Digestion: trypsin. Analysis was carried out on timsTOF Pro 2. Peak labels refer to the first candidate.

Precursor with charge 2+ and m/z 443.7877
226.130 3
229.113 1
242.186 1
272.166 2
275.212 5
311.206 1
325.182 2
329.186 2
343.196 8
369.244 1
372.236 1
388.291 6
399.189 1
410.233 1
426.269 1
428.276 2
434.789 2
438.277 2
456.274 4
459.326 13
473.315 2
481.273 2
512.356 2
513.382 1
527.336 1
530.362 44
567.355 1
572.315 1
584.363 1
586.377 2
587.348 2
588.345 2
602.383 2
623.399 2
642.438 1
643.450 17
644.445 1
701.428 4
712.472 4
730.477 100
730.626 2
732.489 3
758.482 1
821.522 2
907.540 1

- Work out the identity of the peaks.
  * 275.212 = y2
* 388.291 = y3
* 602.383 = y5
* 730.477 = y6
* 712.472 = y6-H2O
* 481.273 = b5-H2O
* 434.789 = p-H2O^2
* 242.186 = int(LK)
* 343.196 = int(VKD)

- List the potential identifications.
    GVKDVLKK (fairly high)

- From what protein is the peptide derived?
  3'-5' exoribonuclease 1 (ERI1, Q8IV48), residues 97 to 104.

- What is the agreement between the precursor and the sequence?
  The calculated value is m/z 443.7897, and the resulting error is -4.4 ppm.

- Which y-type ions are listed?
  y2, y3, y5 and y6.

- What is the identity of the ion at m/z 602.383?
  The ion y5 accounts for m/z 602.383: the last 5 residues (DVLKK), charge 1+.